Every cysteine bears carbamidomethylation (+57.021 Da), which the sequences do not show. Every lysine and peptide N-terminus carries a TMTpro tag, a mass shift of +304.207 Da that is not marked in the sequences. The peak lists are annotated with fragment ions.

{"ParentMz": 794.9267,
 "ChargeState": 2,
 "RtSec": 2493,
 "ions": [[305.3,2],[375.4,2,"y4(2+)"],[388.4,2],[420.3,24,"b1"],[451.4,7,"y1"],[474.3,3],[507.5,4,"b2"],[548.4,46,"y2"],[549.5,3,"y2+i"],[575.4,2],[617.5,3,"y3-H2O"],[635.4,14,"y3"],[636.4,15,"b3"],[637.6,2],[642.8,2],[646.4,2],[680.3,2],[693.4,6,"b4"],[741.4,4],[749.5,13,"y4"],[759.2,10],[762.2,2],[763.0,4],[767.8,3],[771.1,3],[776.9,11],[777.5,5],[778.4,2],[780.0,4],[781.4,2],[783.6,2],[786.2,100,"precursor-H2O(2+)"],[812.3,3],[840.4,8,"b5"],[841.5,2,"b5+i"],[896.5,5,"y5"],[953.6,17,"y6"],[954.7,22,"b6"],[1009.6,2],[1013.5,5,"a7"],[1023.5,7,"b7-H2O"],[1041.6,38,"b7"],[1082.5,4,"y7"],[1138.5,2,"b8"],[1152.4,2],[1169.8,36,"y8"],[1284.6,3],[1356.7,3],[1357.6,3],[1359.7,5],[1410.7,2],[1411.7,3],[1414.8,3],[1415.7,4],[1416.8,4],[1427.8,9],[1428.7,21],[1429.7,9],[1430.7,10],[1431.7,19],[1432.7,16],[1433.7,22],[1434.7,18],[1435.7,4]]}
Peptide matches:
1) DSEGFNSPK (0.99)
Mods: only the fixed ones
Calculated mass: 1587.8390 Da
Precursor error: -0.1 ppm
Share of listed intensity explained: 62%
Backbone bonds with an ion: 8 of 8
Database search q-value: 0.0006
Observed mass: 1587.839 Da

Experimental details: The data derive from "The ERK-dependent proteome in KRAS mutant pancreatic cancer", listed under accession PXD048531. This one is from Homo sapiens. Experimental condition: material: cultured cells; health: pancreatic ductal adenocarcinoma (KRAS mutant); extract: total peptides (global proteome); multiplexed conditions: SCH772984 1 uM vs vehicle (DMSO), 1 h and 24 h; fraction: 15. Digestion: trypsin. Acquired on Orbitrap Fusion Lumos with CID. Fragments were measured at unit resolution, so match them within 0.5 m/z.